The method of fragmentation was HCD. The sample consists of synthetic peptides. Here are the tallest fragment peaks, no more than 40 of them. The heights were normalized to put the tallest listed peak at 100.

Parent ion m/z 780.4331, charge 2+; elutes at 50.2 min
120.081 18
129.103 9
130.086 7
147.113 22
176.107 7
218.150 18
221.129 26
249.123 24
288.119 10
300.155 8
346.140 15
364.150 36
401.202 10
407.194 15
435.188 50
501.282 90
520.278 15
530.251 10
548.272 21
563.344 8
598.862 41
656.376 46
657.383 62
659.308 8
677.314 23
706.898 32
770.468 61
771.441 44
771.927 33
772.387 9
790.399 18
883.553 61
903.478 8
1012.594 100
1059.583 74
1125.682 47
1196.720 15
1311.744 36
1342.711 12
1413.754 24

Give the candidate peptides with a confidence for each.
FTDALELLRPWAK 99%

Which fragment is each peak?
1012.594: y8, 501.282: y4, 1059.583: b9, 657.383: y5, 883.553: y7, 770.468: y6, 435.188: b4, 1125.682: y9, 656.376: y11 2+, 598.862: y10 2+, 364.150: b3, 1311.744: y11, 771.927: parent-NH3 2+, 706.898: y12 2+, 221.129: a2, 1413.754: b12, 249.123: b2, 677.314: b6, 147.113: y1, 548.272: b5, 120.081: imm. F, 218.150: y2, 790.399: b7, 1196.720: y10, 407.194: a4, 520.278: a5, 346.140: b3-H2O, 1342.711: b11, 288.119: int. TDA, 401.202: int. TDAL, 129.103: y1-H2O, 772.387: b7-H2O, 903.478: b8, 659.308: b6-H2O, 300.155: int. DAL, 563.344: y9 2+, 130.086: y1-NH3

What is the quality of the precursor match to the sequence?
Compared with the calculated m/z (780.4327), the error amounts to +0.6 ppm.